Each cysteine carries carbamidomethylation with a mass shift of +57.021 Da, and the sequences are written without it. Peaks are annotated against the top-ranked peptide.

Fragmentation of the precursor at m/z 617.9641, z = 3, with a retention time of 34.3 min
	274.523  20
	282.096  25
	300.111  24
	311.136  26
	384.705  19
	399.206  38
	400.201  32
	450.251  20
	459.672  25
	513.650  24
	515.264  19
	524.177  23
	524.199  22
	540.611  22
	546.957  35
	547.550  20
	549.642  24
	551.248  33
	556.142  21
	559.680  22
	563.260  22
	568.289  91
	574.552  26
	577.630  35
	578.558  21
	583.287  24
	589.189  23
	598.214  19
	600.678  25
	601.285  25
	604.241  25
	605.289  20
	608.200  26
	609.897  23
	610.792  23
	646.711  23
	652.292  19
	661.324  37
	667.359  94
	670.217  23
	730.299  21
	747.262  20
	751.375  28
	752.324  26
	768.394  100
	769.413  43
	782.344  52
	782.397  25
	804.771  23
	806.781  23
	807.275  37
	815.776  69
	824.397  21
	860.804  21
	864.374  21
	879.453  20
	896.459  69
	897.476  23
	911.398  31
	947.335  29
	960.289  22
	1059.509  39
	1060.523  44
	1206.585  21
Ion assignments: y(6)²⁺ at 384.705, y(4) at 568.289, y(5) at 667.359, y(6)-NH3 at 751.375, y(7) at 896.459, y(9) at 1206.585
Sequence: STELTNFYQTVQQHR - highly likely, 90%
Modified residues: none
Error: -11.1 ppm
Intensity explained: 17%
Backbone bonds with an ion: 5 of 14
Precursor neutral mass: 1850.870 Da

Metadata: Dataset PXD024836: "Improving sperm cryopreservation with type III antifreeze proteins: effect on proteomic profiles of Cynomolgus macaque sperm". Recorded for this sample: organism: Macaca fascicularis; material: sperm. Proteolysis: trypsin. Spectra from timsTOF Pro.